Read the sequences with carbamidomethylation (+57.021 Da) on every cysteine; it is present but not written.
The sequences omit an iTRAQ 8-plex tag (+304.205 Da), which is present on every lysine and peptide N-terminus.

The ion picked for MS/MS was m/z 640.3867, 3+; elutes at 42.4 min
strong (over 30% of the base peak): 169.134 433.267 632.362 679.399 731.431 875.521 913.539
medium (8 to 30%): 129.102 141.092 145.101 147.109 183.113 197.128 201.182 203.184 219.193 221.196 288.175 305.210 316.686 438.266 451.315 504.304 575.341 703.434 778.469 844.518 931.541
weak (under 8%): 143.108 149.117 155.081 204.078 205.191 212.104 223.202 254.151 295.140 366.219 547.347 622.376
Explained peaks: y1 +K (451.315), y3 +GN (622.376), y4 +G (679.399), y5 +V (778.469), y6 +P (875.521), y6(2+) (438.266), b1 +Q (433.267), b2 +A (504.304), b3 +A (575.341), b4 +G (632.362), b5 +V (731.431), b6 +I (844.518), b7 +S (931.541), b7-H2O (913.539), a3 (547.347), a5 (703.434), PV-CO internal (169.134), PV internal (197.128), PVG internal (254.151), tag ion (305.210)
Top hit: QAAGVISLPVGGNK 99%
Modifications: only the fixed ones; Elemental formula: C71[13C]14H147N23[15N]2O24; Calculated monoisotopic mass: 1918.1461 Da; Bonds covered: 12 of 13; Protein match: RNA-binding protein 15 (RBM15, A0A8C2RSJ6); Species: Capra hircus; Measured neutral mass: 1918.138 Da; Stretches of unproven order: G12-N13

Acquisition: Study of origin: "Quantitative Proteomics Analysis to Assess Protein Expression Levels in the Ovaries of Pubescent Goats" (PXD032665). The sample derives from Capra hircus. Sample conditions: strain: Anhui white goat; material: ovary; itraq mix: prepubertal and pubertal ovaries. Proteolysis: trypsin. Mass spectrometer used: Q Exactive HF.